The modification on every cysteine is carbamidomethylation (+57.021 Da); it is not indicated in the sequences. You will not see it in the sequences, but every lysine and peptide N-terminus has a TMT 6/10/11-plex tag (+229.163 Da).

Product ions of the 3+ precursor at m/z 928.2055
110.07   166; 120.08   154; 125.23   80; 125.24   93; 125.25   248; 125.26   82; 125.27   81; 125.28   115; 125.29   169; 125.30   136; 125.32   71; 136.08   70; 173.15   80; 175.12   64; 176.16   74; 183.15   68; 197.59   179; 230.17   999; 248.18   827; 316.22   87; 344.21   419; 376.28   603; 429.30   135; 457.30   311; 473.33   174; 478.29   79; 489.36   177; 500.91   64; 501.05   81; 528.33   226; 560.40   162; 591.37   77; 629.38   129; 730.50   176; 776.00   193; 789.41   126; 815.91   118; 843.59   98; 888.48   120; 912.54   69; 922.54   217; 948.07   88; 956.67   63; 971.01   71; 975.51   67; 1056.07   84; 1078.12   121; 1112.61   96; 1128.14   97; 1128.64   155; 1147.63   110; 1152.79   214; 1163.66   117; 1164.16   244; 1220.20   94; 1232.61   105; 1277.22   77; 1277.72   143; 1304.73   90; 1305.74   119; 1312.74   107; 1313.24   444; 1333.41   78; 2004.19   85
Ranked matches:
1. NLATCVSQEAGNRPVLLGLALK [high]
Formula: C116[13C]8H214N32[15N]2O35S | Precursor error: +0.2 ppm | Explained intensity: 54% | Source protein: Proteasome (prosome, macropain) assembly chaperone 3 (PSMG3, A0A8C4Z1F7) | Location: 80-101 | Taxon: Gadus morhua
Annotated peaks: whole tag 230.17, y_1 376.28, b_1 344.21, b_2 457.30, y_20++ isotope 1164.16, b_3 528.33, prec-NH3+++ 922.54, y_9 1152.79, y_13++ 776.00, y_2 489.36, y_5 730.50, y_3 560.40, y_19++ isotope 1128.64, a_2 429.30, b_4 629.38, b_5 789.41, b_6 888.48, b_13++ 815.91, y_20++ 1163.66, b_20++ 1147.63, b_9 1232.61, y_6 843.59, y_19++ 1128.14, y_21++ 1220.20, y_16++ 948.07, a_1 316.22, b_7 975.51, y_7 956.67

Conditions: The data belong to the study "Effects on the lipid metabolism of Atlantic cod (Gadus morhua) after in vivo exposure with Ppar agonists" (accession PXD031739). The sample was prepared from Gadus morhua. Sample details: material: liver. The enzyme used for digestion was trypsin. The measurements used Q Exactive as the mass spectrometer and HCD for fragmentation.